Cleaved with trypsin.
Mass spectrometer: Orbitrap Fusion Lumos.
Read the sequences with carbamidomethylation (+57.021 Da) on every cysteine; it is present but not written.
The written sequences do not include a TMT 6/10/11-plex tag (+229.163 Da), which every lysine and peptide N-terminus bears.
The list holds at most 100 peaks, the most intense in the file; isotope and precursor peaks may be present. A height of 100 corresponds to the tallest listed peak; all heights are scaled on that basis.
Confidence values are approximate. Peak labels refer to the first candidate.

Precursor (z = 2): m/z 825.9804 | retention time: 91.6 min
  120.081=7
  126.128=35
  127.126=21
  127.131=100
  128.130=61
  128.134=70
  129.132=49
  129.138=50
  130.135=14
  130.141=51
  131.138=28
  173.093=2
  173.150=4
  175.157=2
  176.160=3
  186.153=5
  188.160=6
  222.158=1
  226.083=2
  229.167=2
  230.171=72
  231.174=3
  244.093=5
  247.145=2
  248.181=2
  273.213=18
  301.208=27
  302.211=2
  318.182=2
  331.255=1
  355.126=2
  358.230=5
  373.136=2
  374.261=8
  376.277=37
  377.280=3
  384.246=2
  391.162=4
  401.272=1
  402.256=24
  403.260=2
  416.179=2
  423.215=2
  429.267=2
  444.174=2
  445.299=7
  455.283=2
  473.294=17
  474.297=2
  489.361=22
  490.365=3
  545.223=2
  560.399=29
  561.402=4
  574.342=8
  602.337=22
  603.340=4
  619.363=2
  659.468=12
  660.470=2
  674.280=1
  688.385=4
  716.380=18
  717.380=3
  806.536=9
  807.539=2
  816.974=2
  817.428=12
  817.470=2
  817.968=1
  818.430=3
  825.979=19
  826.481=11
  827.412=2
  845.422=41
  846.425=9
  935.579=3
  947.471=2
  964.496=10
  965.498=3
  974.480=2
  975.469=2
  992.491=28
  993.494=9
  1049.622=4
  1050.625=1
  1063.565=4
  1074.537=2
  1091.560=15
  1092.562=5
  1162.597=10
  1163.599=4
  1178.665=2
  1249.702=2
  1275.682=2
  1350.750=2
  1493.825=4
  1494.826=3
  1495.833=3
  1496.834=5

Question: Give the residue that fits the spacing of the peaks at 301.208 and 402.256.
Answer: The observed gap, 101.048, agrees with the residue mass of threonine (T), 101.048.

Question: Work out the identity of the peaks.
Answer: y1 at 376.277 | y2 at 489.361 | y3 at 560.399 | y4 at 659.468 | y5 at 806.536 | y6 at 935.579 | y7 at 1049.622 | y8 at 1178.665 | y9 at 1249.702 | y10 at 1350.750 | b1 at 301.208 | b2 at 402.256 | b3 at 473.294 | b4 at 602.337 | b5 at 716.380 | b6 at 845.422 | b7 at 992.491 | b8 at 1091.560 | b9 at 1162.597 | b10 at 1275.682 | b2-H2O at 384.246 | b3-H2O at 455.283 | b7-H2O at 974.480 | b7-NH3 at 975.469 | b8-NH3 at 1074.537 | a1 at 273.213 | a2 at 374.261 | a3 at 445.299 | a4 at 574.342 | a5 at 688.385 | a6 at 817.428 | a7 at 964.496 | a8 at 1063.565 | p-H2O 2+ at 816.974 | p 2+ at 825.979 | internal-TA at 173.093 | internal-EN-H2O at 226.083 | internal-EN at 244.093 | internal-FV at 247.145 | internal-FVA at 318.182 | internal-ENE-H2O at 355.126 | internal-ENE at 373.136 | internal-NEF at 391.162 | internal-TAEN at 416.179 | internal-AENE at 444.174 | Imm-F at 120.081 | whole tag at 230.171 | tag reporter at 126.128 | tag reporter at 127.126 | tag reporter at 127.131 | tag reporter at 128.130 | tag reporter at 128.134 | tag reporter at 129.132 | tag reporter at 129.138 | tag reporter at 130.135 | tag reporter at 130.141 | tag reporter at 131.138 | whole tag isotope at 231.174 | b1 isotope at 302.211 | y1 isotope at 377.280 | b2 isotope at 403.260 | b3 isotope at 474.297 | y2 isotope at 490.365 | y3 isotope at 561.402 | b4 isotope at 603.340 | y4 isotope at 660.470 | b5 isotope at 717.380 | y5 isotope at 807.539 | p-H2O 2+ isotope at 817.470 | p-H2O 2+ 2nd isotope at 817.968 | a6 isotope at 818.430 | p 2+ isotope at 826.481 | b6 isotope at 846.425 | a7 isotope at 965.498 | b7 isotope at 993.494 | y7 isotope at 1050.625 | b8 isotope at 1092.562 | b9 isotope at 1163.599

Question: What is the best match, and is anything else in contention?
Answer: ATAENEFVALK
Reliability: 99%
Could also be: none